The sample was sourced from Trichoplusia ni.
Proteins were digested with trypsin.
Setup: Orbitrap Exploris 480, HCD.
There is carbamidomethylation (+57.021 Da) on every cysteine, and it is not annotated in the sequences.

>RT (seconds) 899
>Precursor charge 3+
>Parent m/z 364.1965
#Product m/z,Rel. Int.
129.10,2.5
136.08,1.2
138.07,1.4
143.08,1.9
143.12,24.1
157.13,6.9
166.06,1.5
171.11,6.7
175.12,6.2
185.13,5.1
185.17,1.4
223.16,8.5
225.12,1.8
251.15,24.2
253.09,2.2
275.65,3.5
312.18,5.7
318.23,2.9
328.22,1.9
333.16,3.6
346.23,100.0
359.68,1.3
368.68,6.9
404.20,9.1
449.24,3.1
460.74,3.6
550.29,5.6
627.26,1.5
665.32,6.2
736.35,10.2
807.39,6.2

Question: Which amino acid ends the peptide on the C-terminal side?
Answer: Arginine (R).

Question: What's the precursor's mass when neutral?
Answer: Neutral mass = 3 × (m/z − 1.00728) = 1089.568 Da.

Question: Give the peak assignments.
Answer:
* 175.12 = y1 +R
* 312.18 = y2 +H
* 449.24 = y3 +H
* 225.12 = y3++
* 550.29 = y4 +T
* 275.65 = y4++
* 665.32 = y5 +D
* 333.16 = y5++
* 736.35 = y6 +A
* 368.68 = y6++
* 807.39 = y7 +A
* 404.20 = y7++
* 460.74 = y8++ +L
* 171.11 = b2 +AV
* 359.68 = y6-H2O++
* 143.12 = a2

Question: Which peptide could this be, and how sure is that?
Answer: AVLAADTHHR
ID confidence: 99%
Next best: nothing close

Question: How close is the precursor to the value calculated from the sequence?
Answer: We calculate m/z 364.1966, so the error is -0.2 ppm.

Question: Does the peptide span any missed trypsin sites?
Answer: No missed cleavages.

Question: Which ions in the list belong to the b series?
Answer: b2.

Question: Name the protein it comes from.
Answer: WD repeat-containing protein 26 (LOC113497806, A0A7E5VZ16), residues 404 to 413.